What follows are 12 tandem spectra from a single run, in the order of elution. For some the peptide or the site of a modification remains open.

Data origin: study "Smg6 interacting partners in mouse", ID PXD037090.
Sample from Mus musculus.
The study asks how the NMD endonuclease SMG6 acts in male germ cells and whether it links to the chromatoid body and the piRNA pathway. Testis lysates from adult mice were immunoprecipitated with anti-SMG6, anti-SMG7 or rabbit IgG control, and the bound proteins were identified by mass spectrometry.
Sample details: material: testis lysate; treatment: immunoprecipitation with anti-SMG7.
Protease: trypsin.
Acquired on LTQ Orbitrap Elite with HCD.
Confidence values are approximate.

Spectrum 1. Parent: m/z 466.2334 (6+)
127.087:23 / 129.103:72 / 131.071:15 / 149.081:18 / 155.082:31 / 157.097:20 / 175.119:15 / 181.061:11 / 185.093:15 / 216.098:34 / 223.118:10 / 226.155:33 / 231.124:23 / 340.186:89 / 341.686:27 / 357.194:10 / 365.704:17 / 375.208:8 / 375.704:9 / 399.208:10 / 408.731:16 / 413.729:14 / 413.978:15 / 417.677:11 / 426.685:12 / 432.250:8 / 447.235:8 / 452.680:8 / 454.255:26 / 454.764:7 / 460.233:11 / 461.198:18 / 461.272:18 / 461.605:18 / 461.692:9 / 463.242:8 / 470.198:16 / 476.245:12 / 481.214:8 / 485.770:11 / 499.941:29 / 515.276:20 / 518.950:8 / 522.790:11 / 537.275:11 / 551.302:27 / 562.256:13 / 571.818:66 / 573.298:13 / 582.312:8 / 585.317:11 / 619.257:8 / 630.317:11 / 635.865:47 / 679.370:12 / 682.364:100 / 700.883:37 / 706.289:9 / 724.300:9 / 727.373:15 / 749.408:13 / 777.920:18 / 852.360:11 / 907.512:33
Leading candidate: SQAGHAGSSSSPSPGPPMKHPKPSVHSR
Confidence in the match: 90%
Monoisotopic mass: 2791.3572 Da | Precursor error: -0.2 ppm | Protein match: Nuclear transition protein 2 (Tnp2, P11378) | Measured neutral mass: 2791.357 Da
Matched peaks: y(1) +R 175.119, y(3) +HS 399.208, y(5) +SV 585.317, y(6) +P 682.364, y(6)++ 341.686, y(8) +PK 907.512, y(8)++ 454.255, y(9)++ +H 522.790, y(12)++ +PMK 700.883, y(13)++ +P 749.408, y(13)+++ 499.941, y(14)++ +G 777.920, y(14)+++ 518.950, y(15)+++ +P 551.302, b(2) +SQ 216.098, b(5) +AGH 481.214, b(10)-H2O 852.360, b(10)-H2O++ 426.685, b(11)-H2O++ 470.198, int PMK 357.194

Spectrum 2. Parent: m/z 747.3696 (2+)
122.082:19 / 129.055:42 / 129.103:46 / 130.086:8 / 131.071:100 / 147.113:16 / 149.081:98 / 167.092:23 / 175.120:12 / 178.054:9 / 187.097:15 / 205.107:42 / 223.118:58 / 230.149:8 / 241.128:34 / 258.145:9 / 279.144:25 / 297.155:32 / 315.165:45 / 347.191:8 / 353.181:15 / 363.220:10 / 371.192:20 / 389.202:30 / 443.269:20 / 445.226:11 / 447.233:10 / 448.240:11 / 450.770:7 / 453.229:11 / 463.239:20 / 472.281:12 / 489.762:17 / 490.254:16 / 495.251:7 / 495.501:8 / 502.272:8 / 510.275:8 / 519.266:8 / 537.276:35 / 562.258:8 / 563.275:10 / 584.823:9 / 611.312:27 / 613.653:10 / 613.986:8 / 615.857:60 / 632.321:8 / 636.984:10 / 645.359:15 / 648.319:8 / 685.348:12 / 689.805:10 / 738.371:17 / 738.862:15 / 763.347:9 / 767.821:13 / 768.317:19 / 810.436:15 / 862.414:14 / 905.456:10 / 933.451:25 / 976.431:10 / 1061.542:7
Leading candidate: ETTTKAVDAETAEK
Confidence in the match: 90%
Monoisotopic mass: 1492.7257 Da | Precursor error: -0.7 ppm | Protein match: Immunoglobulin G-binding protein G (spg, P06654) | Measured neutral mass: 1492.725 Da
Matched peaks: y(1) +K 147.113, y(3) +AE 347.191, y(4) +T 448.240, y(6) +AE 648.319, y(7) +D 763.347, y(8) +V 862.414, y(9) +A 933.451, y(10) +K 1061.542, b(6) 632.321, y(1)-H2O 129.103, y(1)-NH3 130.086, y(2)-H2O 258.145, parent-H2O++ 738.371, parent-NH3++ 738.862

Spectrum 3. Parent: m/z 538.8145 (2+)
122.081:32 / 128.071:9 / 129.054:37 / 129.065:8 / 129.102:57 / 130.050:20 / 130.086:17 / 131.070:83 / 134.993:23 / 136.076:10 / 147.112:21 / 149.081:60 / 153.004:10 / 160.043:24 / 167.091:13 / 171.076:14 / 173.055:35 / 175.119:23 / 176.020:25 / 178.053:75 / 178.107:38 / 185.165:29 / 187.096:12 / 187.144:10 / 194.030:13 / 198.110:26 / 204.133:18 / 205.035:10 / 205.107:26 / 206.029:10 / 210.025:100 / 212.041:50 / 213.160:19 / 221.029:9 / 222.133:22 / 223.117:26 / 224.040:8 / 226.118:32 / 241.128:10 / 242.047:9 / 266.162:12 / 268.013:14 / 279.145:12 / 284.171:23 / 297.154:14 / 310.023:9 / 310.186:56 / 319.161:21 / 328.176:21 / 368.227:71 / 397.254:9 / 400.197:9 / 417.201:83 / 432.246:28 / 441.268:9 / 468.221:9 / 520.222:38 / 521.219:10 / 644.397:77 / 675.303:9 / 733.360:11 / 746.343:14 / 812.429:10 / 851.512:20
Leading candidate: PQNQVLLHK
Confidence in the match: 75%
Measured neutral mass: 1075.614 Da
Matched peaks: y(1) +K 147.112, y(2) +H 284.171, y(3) +L 397.254, y(7) 851.512, b(2) +PQ 226.118, b(4) +NQ 468.221, y(1)-H2O 129.102, y(1)-NH3 130.086, y(2)-H2O 266.162

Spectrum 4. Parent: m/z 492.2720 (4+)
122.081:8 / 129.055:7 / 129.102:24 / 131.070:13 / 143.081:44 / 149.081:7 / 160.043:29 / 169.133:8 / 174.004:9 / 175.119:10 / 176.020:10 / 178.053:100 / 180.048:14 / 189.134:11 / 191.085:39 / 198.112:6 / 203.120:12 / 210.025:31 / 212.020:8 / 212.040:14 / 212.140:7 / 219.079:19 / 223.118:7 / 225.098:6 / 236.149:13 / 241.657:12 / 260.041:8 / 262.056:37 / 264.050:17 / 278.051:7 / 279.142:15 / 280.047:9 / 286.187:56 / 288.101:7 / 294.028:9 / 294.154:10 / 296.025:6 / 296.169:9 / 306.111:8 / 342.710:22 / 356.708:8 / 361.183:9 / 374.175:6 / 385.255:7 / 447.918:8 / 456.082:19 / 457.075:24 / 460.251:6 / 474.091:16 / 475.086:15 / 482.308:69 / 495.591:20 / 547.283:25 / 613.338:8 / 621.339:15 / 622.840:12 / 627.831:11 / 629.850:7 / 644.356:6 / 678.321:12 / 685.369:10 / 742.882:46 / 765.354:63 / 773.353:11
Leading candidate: SKRSPGVFRPEQDPVPR[Methyl]
Confidence in the match: 90%
Monoisotopic mass: 1965.0544 Da | Precursor error: +2.3 ppm | Protein match: Nonsense-mediated mRNA decay factor SMG7 (Smg7, Q5RJH6) | Measured neutral mass: 1965.059 Da
Matched peaks: y(1) +R[Methyl] 189.134, y(2) +P 286.187, y(3) +V 385.255, y(4) +P 482.308, y(4)++ 241.657, y(10)++ 627.831, b(6) 613.338, b(7)++ +V 356.708, b(11)++ 621.339, b(12)++ +Q 685.369, b(13)++ +D 742.882, b(13)+++ 495.591

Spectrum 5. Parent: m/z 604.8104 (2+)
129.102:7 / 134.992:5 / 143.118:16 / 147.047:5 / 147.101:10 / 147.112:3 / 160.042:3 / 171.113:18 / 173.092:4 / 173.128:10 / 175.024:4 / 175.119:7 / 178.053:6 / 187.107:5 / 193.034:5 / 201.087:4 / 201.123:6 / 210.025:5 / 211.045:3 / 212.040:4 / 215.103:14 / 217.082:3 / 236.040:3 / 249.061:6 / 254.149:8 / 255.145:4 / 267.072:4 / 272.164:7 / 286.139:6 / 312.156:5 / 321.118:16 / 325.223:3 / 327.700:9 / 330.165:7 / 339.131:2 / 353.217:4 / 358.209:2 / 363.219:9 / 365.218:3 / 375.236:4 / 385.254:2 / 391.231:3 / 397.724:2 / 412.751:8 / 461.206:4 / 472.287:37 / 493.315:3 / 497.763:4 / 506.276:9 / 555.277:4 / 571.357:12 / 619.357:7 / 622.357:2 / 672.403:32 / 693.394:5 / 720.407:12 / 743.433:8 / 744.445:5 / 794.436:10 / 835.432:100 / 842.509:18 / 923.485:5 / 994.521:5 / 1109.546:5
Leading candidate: VDAETAEKAFK
Confidence in the match: 90%
Monoisotopic mass: 1207.6085 Da | Precursor error: -1.8 ppm | Protein match: Immunoglobulin G-binding protein G (spg, P06654) | Measured neutral mass: 1207.606 Da
Matched peaks: y(1) +K 147.112, y(3) +AF 365.218, y(4) +K 493.315, y(5) +E 622.357, y(6) +A 693.394, y(7) +T 794.436, y(7)++ 397.724, y(8) +E 923.485, y(9) +A 994.521, y(9)++ 497.763, y(10) +D 1109.546, y(10)++ 555.277, b(2) +VD 215.103, b(3) +A 286.139, y(1)-H2O 129.102, a(2) 187.107

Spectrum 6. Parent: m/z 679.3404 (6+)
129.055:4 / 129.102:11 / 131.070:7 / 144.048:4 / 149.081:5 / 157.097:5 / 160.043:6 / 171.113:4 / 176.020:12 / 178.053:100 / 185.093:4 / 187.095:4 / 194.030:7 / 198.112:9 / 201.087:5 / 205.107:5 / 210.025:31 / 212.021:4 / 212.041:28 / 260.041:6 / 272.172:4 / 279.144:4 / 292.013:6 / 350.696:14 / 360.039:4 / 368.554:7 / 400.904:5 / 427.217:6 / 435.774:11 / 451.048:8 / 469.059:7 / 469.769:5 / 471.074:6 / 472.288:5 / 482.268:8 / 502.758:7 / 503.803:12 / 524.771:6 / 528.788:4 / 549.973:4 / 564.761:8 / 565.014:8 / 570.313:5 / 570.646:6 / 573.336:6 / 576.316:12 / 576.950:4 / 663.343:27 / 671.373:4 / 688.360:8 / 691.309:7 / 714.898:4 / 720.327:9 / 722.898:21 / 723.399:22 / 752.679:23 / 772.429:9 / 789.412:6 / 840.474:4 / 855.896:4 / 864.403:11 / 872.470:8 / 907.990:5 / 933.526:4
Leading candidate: FIPRPRPAAPPPM[Oxidation]VAEAPSGGTEPGSEGERAEDSGQRPR at M+1
Confidence in the match: 85%
Monoisotopic mass: 4068.9824 Da | Protein match: Y-box-binding protein 2 (Ybx2, Q9Z2C8) | Measured neutral mass: 4069.999 Da (M+1 peak)
Matched peaks: y(2) +PR 272.172, y(6)++ 350.696, y(16)++ 864.403, y(21)+++ 720.327, y(22)+++ +P 752.679, b(9)++ 503.803, b(10)+++ +P 368.554, b(11)+++ +P 400.904, b(13)++ +PM[Oxidation] 722.898, b(13)+++ 482.268, b(14)++ +V 772.429, b(16)++ +AE 872.470, b(17)++ +A 907.990, y(16)-NH3++ 855.896, b(13)++ M+1 723.399

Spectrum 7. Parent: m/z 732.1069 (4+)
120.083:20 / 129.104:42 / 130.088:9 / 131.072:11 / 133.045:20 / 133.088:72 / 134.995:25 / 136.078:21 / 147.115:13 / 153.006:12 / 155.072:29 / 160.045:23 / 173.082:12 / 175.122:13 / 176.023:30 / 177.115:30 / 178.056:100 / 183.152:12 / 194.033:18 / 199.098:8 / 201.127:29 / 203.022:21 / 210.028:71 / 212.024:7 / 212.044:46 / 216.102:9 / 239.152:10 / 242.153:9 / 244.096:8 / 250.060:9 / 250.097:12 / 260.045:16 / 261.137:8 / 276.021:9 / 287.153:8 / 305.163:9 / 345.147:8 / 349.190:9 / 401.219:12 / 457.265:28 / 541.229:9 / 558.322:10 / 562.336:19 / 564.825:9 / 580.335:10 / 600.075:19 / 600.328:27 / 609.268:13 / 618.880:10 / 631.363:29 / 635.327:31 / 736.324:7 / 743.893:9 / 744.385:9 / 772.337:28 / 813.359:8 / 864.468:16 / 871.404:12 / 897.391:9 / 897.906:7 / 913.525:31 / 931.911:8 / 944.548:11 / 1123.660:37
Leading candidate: NC[Carbamidomethyl]RGTFC[Carbamidomethyl]NAC[Carbamidomethyl]TTNELPLPSSIKPER at M+3
Confidence in the match: 80%
Other possibilities: NC[Carbamidomethyl]RGTFC[Carbamidomethyl]NAC[Carbamidomethyl]TTN[Deamidated]ELPLPSSIKPER at M+2 - 5%
Deamidation and a 13C precursor both add about 1 Da.
Measured neutral mass: 2924.398 Da (M+3 peak)
Matched peaks under the best match: y(1) +R 175.122, y(3) +PE 401.219, y(8) 913.525, y(8)++ 457.265, y(10) +PL 1123.660, y(10)++ 562.336, y(11)++ +L 618.880, b(3)++ +NC[Carbamidomethyl]R 216.102, b(6) +GTF 736.324, b(9)++ +C[Carbamidomethyl]NA 541.229, imm. F 120.083, imm. C(cam) 133.045

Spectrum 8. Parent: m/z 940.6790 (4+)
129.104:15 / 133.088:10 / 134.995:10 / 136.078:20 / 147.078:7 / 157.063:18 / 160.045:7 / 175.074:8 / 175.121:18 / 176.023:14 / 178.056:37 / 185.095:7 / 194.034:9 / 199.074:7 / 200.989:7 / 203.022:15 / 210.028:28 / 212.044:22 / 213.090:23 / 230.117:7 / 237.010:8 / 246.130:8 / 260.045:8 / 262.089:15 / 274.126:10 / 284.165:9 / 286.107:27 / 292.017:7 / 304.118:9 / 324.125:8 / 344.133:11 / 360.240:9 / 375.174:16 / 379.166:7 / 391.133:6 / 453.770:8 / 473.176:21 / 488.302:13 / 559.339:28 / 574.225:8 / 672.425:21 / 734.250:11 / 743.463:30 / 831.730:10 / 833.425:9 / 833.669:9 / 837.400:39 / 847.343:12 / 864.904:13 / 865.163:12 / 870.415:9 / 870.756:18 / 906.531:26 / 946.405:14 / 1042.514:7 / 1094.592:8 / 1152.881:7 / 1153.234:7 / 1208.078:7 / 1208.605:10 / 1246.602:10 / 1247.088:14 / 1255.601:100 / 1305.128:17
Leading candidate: SSEPDMETC[Carbamidomethyl]IVPSQDEEKTEEENGMYALAQGKR at M+1
Confidence in the match: 90%
Monoisotopic mass: 3757.6393 Da | Protein match: RIKEN cDNA 4930407I10 gene (4930407I10Rik, D3Z5T8) | Measured neutral mass: 3758.687 Da (M+1 peak)
Matched peaks: y(1) +R 175.121, y(3) +GK 360.240, y(4) +Q 488.302, y(5) +A 559.339, y(6) +L 672.425, y(7) +A 743.463, y(8) +Y 906.531, y(8)++ 453.770, y(10) +GM 1094.592, y(22)++ 1255.601, y(22)+++ 837.400, y(23)++ +V 1305.128, y(23)+++ 870.415, b(2) +SS 175.074, b(3) +E 304.118, y(22)-NH3++ 1247.088, b(2)-H2O 157.063, b(3)-H2O 286.107, a(2) 147.078, int PS 185.095, int PD 213.090, int C[Carbamidomethyl]I-CO 246.130, int TC[Carbamidomethyl] 262.089, int C[Carbamidomethyl]I 274.126, int VPS 284.165, int PDM 344.133, int TC[Carbamidomethyl]I 375.174, int ETC[Carbamidomethyl] 391.133, int EPDM 473.176, int PDMET 574.225, imm. Y 136.078, y(23)+++ M+1 870.756

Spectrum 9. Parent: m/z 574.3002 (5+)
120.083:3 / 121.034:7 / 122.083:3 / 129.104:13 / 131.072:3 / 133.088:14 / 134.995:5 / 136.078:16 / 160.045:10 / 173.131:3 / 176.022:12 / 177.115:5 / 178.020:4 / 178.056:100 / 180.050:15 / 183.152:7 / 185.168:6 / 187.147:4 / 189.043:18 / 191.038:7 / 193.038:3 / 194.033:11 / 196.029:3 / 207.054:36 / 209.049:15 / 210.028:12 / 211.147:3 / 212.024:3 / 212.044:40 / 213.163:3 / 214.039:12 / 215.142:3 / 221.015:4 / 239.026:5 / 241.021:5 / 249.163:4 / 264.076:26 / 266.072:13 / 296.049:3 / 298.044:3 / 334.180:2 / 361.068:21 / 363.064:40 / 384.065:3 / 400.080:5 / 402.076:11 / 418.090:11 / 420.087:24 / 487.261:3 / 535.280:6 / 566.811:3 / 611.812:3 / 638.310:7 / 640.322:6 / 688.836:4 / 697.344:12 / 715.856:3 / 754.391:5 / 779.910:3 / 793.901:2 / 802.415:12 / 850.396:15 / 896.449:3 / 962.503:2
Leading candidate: LTEKQAQYLGMPINGPFKPDHYRY at M+1
Confidence in the match: 90%
Monoisotopic mass: 2865.4272 Da | Measured neutral mass: 2866.465 Da (M+1 peak)
Matched peaks: y(4) 638.310, y(6) +PD 850.396, y(9)++ +PFK 611.812, y(10)++ +G 640.322, y(11)++ +N 697.344, y(13)++ +PI 802.415, y(13)+++ 535.280, y(15)++ +GM 896.449, b(2) +LT 215.142, b(8) 962.503, b(10)++ +LG 566.811, y(11)-NH3++ 688.836, y(13)-NH3++ 793.901, a(2) 187.147, imm. F 120.083, imm. Y 136.078

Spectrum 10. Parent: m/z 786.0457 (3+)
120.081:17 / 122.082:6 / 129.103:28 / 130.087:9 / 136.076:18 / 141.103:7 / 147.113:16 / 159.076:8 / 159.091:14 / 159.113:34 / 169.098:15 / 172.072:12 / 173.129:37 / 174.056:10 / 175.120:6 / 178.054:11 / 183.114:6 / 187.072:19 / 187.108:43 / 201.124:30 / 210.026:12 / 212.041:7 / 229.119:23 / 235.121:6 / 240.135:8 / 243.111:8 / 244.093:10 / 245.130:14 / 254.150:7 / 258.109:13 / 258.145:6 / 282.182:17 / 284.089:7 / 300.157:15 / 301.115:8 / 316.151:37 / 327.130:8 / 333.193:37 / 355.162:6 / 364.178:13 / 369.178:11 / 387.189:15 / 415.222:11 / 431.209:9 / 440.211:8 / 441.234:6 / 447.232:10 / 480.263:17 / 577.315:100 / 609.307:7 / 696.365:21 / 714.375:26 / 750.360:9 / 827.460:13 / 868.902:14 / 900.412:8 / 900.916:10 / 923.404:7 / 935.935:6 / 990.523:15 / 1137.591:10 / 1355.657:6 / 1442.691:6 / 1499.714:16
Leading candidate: VSLDAAGNEGSW[Dioxidation]FYIHPFWK
Confidence in the match: 90%
Monoisotopic mass: 2355.0960 Da | Precursor error: +8.2 ppm | Protein match: Inositol 1,4,5-trisphosphate-gated calcium channel ITPR2 (Itpr2, Q9Z329) | Measured neutral mass: 2355.115 Da
Matched peaks: y(1) +K 147.113, y(2) +W 333.193, y(3) +F 480.263, y(4) +P 577.315, y(5) +H 714.375, y(6) +I 827.460, y(7) +Y 990.523, y(8) +F 1137.591, y(9) +W[Dioxidation] 1355.657, y(10) +S 1442.691, y(11) +G 1499.714, y(11)++ 750.360, y(14)++ +GNE 900.412, y(15)++ +A 935.935, b(2) +VS 187.108, b(4) +LD 415.222, y(1)-H2O 129.103, y(1)-NH3 130.087, b(2)-H2O 169.098, b(3)-H2O 282.182, a(2) 159.113, int DA-CO 159.076, int GN 172.072, int SL-CO 173.129, int SL-H2O 183.114, int DA 187.072, int SL 201.124, int LD 229.119, int HP 235.121, int AGN 243.111, int NE 244.093, int PF 245.130, int DAA 258.109, int LDA 300.157, int GNE 301.115, int SLD 316.151, int SLDA 387.189, int PFW 431.209, imm. F 120.081, imm. Y 136.076, imm. W 159.091, y(14)++ M+1 900.916

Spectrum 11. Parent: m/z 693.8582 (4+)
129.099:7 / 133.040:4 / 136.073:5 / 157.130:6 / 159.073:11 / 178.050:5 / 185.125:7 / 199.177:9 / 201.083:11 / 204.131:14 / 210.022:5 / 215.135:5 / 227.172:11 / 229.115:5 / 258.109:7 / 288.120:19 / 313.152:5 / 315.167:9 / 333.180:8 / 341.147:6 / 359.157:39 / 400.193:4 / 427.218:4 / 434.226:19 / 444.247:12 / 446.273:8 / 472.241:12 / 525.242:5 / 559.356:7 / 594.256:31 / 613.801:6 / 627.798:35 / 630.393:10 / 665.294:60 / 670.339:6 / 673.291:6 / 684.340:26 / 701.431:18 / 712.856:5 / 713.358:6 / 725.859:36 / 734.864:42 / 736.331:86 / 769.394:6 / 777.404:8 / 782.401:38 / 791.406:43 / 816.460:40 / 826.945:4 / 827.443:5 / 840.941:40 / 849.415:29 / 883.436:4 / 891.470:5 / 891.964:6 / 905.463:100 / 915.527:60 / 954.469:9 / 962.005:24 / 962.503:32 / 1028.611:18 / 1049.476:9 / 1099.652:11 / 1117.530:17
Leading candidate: ARGDESGPLAYHITLVELLAAC[Carbamidomethyl]TEGK at M+1
Confidence in the match: 99%
Monoisotopic mass: 2770.3960 Da | Protein match: Inositol 1,4,5-trisphosphate-gated calcium channel ITPR2 (Itpr2, Q9Z329) | Measured neutral mass: 2771.404 Da (M+1 peak)
Matched peaks: y(3) +EGK 333.180, y(4) +T 434.226, y(5) +C[Carbamidomethyl] 594.256, y(6) +A 665.294, y(7) +A 736.331, y(8) +L 849.415, y(9) +L 962.503, b(4) 400.193, b(7) +ESG 673.291, b(9) +PL 883.436, b(10) +A 954.469, b(11) +Y 1117.530, b(12)++ +H 627.798, b(13)++ +I 684.340, b(14)++ +T 734.864, b(15)++ +L 791.406, b(16)++ +V 840.941, b(17)++ +E 905.463, b(18)++ +L 962.005, y(3)-H2O 315.167, b(14)-H2O++ 725.859, b(15)-H2O++ 782.401, int TEG 288.120

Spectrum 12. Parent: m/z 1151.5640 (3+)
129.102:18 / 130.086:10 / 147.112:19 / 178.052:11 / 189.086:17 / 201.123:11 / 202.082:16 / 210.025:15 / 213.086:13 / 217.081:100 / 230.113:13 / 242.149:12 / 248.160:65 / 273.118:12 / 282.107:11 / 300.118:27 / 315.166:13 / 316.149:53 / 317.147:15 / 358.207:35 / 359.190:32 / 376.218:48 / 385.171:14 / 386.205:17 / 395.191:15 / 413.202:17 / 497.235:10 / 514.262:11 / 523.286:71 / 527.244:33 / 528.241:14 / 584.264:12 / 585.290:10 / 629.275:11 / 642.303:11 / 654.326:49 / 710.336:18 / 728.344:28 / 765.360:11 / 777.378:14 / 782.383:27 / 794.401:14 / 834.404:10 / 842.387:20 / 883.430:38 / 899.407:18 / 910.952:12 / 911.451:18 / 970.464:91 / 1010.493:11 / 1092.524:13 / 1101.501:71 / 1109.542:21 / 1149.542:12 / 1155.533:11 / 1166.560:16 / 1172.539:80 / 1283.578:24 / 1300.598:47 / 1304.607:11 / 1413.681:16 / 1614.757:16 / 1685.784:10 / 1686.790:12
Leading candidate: SEVPDSLNGPLGP[Oxidation]SEASIASNLQAMSTQMFQTK at M+1
Confidence in the match: 99%
Monoisotopic mass: 3450.6283 Da | Protein match: Nonsense-mediated mRNA decay factor SMG5 (Smg5, Q6ZPY2) | Measured neutral mass: 3451.670 Da (M+1 peak)
Matched peaks: y(1) +K 147.112, y(2) +T 248.160, y(3) +Q 376.218, y(4) +F 523.286, y(5) +M 654.326, y(6) +Q 782.383, y(7) +T 883.430, y(8) +S 970.464, y(9) +M 1101.501, y(10) +A 1172.539, y(11) +Q 1300.598, y(12) +L 1413.681, y(14) +SN 1614.757, y(15) +A 1685.784, b(2) +SE 217.081, b(3) +V 316.149, b(4) +P 413.202, b(7) +DSL 728.344, b(8) +N 842.387, b(9) +G 899.407, b(11) +PL 1109.542, b(12) +G 1166.560, y(1)-H2O 129.102, y(1)-NH3 130.086, y(3)-H2O 358.207, y(3)-NH3 359.190, y(6)-NH3 765.360, y(11)-NH3 1283.578, b(4)-H2O 395.191, b(7)-H2O 710.336, b(11)-NH3 1092.524, b(12)-NH3 1149.542, a(2) 189.086, int SL 201.123, int SN 202.082, int PD 213.086, int TQ 230.113, int LQ 242.149, int ASN 273.118, int PDS-H2O 282.107, int PDS 300.118, int SLN 315.166, int STQ 317.147, int IASN 386.205, int PDSLN 527.244, int PDSLNG 584.264, y(15) M+1 1686.790